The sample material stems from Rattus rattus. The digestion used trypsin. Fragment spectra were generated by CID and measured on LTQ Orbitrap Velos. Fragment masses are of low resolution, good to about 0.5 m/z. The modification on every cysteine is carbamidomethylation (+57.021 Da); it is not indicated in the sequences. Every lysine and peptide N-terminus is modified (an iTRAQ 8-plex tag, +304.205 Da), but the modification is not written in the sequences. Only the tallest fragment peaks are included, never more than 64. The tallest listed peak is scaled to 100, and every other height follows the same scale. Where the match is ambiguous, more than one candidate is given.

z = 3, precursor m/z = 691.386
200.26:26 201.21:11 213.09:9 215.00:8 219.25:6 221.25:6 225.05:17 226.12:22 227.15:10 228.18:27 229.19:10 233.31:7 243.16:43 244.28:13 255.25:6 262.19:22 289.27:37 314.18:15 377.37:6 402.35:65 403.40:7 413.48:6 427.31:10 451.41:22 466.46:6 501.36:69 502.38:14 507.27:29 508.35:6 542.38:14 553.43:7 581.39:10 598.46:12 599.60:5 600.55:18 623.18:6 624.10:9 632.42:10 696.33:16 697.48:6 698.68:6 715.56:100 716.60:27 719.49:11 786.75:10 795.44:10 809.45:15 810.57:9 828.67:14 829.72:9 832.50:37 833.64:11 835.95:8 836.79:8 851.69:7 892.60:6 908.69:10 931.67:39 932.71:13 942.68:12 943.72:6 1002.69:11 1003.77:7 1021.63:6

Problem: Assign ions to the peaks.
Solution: {"y2+ +NR": 289.27, "y3+ +L": 402.35, "y4+ +V": 501.36, "y5+ +V": 600.55, "y6+ +D": 715.56, "y7+ +I": 828.67, "y8+ +N": 942.68, "b2+ +SD": 507.27, "b4+ +PD": 719.49, "b5+ +L": 832.50, "b6+ +V": 931.67, "b7+ +A": 1002.69, "b9++ +QN": 623.18, "b12++ +IDV": 786.75, "b13++ +V": 835.95, "b14++ +L": 892.60, "y3+ 13C": 403.40, "y4+ 13C": 502.38, "b2+ 13C": 508.35, "y6+ 13C": 716.60, "y7+ 13C": 829.72, "b5+ 13C": 833.64, "b6+ 13C": 932.71, "y8+ 13C": 943.72, "b7+ 13C": 1003.77}

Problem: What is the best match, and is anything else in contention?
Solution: SDPDLVAQNIDVVLNR, 0.90